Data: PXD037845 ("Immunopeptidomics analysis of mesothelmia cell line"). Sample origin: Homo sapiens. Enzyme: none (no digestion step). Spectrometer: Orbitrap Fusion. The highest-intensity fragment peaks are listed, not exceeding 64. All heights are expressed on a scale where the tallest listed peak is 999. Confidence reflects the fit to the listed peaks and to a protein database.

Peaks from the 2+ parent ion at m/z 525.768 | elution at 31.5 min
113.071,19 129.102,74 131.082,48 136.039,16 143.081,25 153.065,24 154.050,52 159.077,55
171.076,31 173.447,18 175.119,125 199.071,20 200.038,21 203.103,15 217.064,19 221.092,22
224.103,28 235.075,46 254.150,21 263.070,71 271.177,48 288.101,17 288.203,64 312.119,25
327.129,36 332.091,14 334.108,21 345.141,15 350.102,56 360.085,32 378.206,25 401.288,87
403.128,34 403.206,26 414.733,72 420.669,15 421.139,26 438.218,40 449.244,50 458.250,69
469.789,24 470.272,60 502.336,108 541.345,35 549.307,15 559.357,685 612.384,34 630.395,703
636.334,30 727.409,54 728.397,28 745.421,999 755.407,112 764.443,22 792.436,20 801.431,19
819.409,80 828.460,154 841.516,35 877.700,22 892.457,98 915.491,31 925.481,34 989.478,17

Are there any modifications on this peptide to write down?
Yes, the peptide is modified: oxidation on M3.

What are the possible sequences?
ASM(ox)DAGTILR, probability 0.99

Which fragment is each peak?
{"131.082": "a2", "159.077": "b2", "175.119": "y1", "217.064": "internal-SM(ox)-H2O", "235.075": "internal-SM(ox)", "263.070": "internal-M(ox)D", "271.177": "y2-NH3", "288.101": "b3-H2O", "288.203": "y2", "332.091": "internal-SM(ox)D-H2O", "334.108": "internal-M(ox)DA", "345.141": "internal-DAGT", "350.102": "internal-SM(ox)D", "401.288": "y3", "403.128": "b4-H2O", "421.139": "b4", "438.218": "y8-NH3^2+", "502.336": "y4", "541.345": "y5-H2O", "559.357": "y5", "612.384": "y6-H2O", "630.395": "y6", "727.409": "y7-H2O", "728.397": "y7-NH3", "745.421": "y7", "828.460": "y8-CH4SO", "892.457": "y8", "915.491": "y9-CH4SO"}

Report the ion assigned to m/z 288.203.
m/z 288.203 is y2: the last 2 residues (LR), charge 1+.

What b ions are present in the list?
b2 and b4.

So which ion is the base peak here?
Ion: y7. m/z: 745.421. Corresponds to the last 7 residues (DAGTILR), charge 1+.

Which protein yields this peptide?
Major facilitator superfamily domain-containing protein 3 (MFSD3, Q96ES6), residues 309 to 318.